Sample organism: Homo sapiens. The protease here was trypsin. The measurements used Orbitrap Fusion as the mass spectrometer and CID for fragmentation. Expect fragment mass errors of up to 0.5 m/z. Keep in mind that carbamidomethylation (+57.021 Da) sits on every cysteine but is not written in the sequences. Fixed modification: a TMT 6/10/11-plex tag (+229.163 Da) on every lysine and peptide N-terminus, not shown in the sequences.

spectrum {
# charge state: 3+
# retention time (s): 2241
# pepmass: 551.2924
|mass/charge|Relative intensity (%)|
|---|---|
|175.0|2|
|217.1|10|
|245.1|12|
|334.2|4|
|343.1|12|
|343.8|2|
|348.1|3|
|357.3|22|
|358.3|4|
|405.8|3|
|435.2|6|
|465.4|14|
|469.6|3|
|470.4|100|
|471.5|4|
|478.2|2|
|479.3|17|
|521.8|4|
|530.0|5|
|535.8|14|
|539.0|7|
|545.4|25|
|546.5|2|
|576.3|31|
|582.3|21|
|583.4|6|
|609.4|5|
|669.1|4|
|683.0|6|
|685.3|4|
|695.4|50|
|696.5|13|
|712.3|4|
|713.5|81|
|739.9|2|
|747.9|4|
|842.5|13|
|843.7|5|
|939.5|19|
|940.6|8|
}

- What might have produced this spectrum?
  CADHPFLFFIR, probability 99%

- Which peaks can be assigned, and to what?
  175.0: y1, 435.2: y3, 582.3: y4, 695.4: y5, 842.5: y6, 939.5: y7, 470.4: y7²⁺, 539.0: y8²⁺, 576.3: b3, 713.5: b4, 357.3: b4²⁺, 405.8: b5²⁺, 479.3: b6²⁺, 535.8: b7²⁺, 609.4: b8²⁺, 683.0: b9²⁺, 685.3: a4, 545.4: parent-H2O³⁺, 583.4: y4 isotope, 696.5: y5 isotope, 843.7: y6 isotope, 940.6: y7 isotope

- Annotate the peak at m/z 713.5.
  That's b4 at m/z 713.5, in other words the first 4 residues (CADH), charge 1+.

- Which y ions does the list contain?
  y1, y3, y4, y5, y6, y7 and y8.

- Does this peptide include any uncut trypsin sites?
  Zero.

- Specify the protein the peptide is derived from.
  Serpin B8 (SERPINB8, P50452), residues 348 to 358 (shared; other genes: 1).